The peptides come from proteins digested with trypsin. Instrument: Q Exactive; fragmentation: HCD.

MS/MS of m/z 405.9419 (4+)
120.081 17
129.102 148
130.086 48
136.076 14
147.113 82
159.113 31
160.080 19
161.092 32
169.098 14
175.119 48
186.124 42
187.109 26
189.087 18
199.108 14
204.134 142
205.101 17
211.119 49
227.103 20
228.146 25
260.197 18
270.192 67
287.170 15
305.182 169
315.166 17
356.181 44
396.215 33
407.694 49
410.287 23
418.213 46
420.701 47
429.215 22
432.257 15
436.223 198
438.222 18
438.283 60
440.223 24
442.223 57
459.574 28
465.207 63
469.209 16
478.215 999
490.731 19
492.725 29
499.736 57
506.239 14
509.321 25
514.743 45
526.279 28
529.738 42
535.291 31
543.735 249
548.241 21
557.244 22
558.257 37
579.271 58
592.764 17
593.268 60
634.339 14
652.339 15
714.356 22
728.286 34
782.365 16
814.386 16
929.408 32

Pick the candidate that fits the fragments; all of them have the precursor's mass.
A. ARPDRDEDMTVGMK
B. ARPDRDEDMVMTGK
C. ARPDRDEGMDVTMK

B: ARPDRDEDMVMTGK.

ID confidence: near certain, 99%
What each peak is: 147.113 -> y1, 204.134 -> y2, 305.182 -> y3, 436.223 -> y4, 535.291 -> y5, 465.207 -> y12 3+, 228.146 -> b2, 440.223 -> b4, 356.181 -> b6 2+, 420.701 -> b7 2+, 478.215 -> b8 2+, 543.735 -> b9 2+, 593.268 -> b10 2+, 129.102 -> y1-H2O, 130.086 -> y1-NH3, 186.124 -> y2-H2O, 187.109 -> y2-NH3, 287.170 -> y3-H2O, 418.213 -> y4-H2O, 211.119 -> b2-NH3, 469.209 -> b8-H2O 2+, 728.286 -> int PDRDED